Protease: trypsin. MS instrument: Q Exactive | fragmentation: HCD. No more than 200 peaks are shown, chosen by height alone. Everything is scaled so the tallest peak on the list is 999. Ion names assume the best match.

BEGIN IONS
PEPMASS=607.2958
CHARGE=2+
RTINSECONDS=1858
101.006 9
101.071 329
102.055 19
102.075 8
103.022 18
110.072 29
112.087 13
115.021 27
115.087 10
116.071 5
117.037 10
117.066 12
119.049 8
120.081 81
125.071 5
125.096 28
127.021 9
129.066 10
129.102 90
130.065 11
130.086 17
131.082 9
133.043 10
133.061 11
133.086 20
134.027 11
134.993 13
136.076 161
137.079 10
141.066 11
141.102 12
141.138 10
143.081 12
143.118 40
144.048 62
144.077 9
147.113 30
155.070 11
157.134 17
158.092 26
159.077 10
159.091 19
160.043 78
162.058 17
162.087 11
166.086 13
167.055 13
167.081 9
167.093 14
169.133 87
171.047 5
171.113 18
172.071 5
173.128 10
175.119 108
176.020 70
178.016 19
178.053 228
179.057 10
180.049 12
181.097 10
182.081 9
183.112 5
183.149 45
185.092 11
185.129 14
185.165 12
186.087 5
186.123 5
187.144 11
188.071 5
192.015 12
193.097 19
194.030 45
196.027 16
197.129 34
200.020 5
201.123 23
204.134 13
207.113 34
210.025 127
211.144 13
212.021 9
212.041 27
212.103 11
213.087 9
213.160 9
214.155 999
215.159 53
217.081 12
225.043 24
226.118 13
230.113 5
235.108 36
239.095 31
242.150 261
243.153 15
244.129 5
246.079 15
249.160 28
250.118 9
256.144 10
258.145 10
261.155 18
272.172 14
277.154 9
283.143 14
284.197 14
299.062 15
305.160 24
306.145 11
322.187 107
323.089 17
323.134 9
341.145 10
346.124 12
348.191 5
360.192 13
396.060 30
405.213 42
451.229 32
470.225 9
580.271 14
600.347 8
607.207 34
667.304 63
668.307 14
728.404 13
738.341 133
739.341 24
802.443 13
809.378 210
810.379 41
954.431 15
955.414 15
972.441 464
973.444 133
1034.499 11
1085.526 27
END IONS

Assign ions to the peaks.
214.155: a2
972.441: y8
101.071: a1
242.150: b2
809.378: y7
136.076: immonium Y
973.444: y8 M+1
738.341: y6
175.119: y1
322.187: y2
120.081: immonium F
667.304: y5
215.159: a2 M+1
405.213: b3
810.379: y7 M+1
235.108: int YA
207.113: int YA-CO
451.229: y3
249.160: int LY-CO
1085.526: y9
158.092: y1-NH3
739.341: y6 M+1
305.160: y2-NH3
102.055: immonium E
955.414: y8-NH3
243.153: b2 M+1
954.431: y8-H2O
580.271: y4
668.307: y5 M+1
112.087: immonium R-NH3
217.081: int SE
346.124: int SEE
143.081: int AA
212.103: int AAS-H2O
141.066: int AS-H2O
306.145: int YAA
129.066: b1
137.079: immonium Y M+1
115.087: int AA-CO
159.077: int AS
277.154: int LY
131.082: int AS-CO
102.075: a1 M+1
230.113: int AAS
348.191: int LYA

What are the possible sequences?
{"(cam)-ALYAASEEFR": "85%", "something else": "15%"}

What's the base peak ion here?
m/z 214.155 represents a2, namely the first 2 residues (AL), charge 1+, minus CO.

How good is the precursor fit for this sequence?
The m/z calculates to 607.2960, so the error is -0.4 ppm.

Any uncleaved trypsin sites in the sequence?
No, none.

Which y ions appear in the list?
y1, y2, y3, y4, y5, y6, y7, y8 and y9.